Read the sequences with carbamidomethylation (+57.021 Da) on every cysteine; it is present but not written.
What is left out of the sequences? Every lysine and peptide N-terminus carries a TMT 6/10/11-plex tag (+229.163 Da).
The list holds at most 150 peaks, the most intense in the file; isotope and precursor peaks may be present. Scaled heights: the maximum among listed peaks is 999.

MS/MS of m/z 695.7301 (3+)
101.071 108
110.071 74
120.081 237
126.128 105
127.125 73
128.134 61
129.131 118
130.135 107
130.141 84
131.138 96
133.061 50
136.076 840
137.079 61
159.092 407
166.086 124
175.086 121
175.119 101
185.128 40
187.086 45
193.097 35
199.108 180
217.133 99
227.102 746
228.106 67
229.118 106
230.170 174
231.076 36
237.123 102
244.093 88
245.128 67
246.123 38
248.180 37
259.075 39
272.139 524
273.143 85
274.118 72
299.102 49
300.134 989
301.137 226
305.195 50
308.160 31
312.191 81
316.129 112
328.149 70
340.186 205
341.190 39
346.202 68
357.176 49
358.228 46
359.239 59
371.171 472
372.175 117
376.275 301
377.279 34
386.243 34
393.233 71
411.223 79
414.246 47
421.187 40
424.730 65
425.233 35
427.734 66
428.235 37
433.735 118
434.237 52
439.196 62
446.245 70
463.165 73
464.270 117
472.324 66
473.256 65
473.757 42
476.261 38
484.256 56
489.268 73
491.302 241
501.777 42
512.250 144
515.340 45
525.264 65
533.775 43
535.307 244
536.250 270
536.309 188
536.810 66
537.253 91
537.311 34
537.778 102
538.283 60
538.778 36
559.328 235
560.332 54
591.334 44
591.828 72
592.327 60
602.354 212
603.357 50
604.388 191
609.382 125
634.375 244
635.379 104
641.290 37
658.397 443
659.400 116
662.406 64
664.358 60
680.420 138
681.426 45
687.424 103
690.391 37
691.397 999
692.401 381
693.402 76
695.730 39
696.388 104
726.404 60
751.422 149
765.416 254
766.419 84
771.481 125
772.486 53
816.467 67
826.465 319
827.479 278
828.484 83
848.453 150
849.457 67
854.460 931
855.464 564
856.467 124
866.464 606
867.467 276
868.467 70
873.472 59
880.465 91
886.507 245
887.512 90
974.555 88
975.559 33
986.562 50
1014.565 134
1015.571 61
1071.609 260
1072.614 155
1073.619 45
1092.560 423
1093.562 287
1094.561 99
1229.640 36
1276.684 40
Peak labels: 175.119 y1 +R, 359.239 y3 +AL, 472.324 y4 +L, 609.382 y5 +H, 305.195 y5 2+, 680.420 y6 +A, 414.246 y7 2+ +F, 974.555 y8 +F, 1071.609 y9 +P, 446.245 b2 +SE, 559.328 b3 +L, 658.397 b4 +V, 771.481 b5 +L, 886.507 b6 +D, 1014.565 b7 +Q, 591.828 y10-NH3 2+, 695.730 prec 3+, 101.071 immonium Q, 110.071 immonium H, 120.081 immonium F, 230.170 tag ion, 126.128 tag reporter, 127.125 tag reporter, 128.134 tag reporter, 129.131 tag reporter, 130.135 tag reporter, 130.141 tag reporter, 131.138 tag reporter, 560.332 b3 isotope, 592.327 y10-NH3 2+ isotope, 659.400 b4 isotope, 681.426 y6 isotope, 772.486 b5 isotope, 887.512 b6 isotope, 975.559 y8 isotope, 1015.571 b7 isotope, 1072.614 y9 isotope, 1073.619 y9 2nd isotope
Rank 1: SELVLDQPFFAHLALR
Confidence in the match: 0.99
Modifications: only the fixed ones; Theoretical neutral mass: 2084.1622 Da; Error: +3.0 ppm; Measured neutral mass: 2084.168 Da

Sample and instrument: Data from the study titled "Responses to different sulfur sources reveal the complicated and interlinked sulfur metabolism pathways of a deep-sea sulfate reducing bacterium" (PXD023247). organism=Oceanidesulfovibrio marinus. Conditions of this sample: run type: fraction series; strain: CS1; material: cells. Proteins were cut into peptides with trypsin. Instrument: Q Exactive Plus (fragmentation by HCD).